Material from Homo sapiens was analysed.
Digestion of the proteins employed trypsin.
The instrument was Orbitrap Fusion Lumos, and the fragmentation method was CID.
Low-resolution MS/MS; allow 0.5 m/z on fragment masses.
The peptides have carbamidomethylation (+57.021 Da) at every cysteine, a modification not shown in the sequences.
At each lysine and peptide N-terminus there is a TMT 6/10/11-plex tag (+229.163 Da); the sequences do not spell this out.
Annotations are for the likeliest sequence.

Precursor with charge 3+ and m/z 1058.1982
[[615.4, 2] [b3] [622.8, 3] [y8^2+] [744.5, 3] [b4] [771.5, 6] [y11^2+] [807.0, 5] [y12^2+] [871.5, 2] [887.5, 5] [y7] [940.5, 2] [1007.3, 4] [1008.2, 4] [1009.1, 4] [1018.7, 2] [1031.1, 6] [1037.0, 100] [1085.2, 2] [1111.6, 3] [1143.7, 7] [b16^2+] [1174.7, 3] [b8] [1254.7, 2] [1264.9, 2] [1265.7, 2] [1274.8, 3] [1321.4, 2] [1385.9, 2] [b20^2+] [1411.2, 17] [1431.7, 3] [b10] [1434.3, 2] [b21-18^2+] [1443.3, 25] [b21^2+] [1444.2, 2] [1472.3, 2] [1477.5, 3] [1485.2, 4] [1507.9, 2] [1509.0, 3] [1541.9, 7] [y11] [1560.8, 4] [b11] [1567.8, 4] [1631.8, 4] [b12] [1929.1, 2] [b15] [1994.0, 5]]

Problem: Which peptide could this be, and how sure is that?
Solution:
- QQEEM[+15.9949]LGLQEEAPAEKPEEEDLR (confidence 99%)

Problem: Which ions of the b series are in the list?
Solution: b3, b4, b8, b10, b11, b12, b15, b16, b20 and b21.

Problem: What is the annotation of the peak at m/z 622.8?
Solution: m/z 622.8 is due to y8^2+, that is, the last 8 residues (KPEEEDLR), charge 2+.

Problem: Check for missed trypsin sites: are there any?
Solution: None present.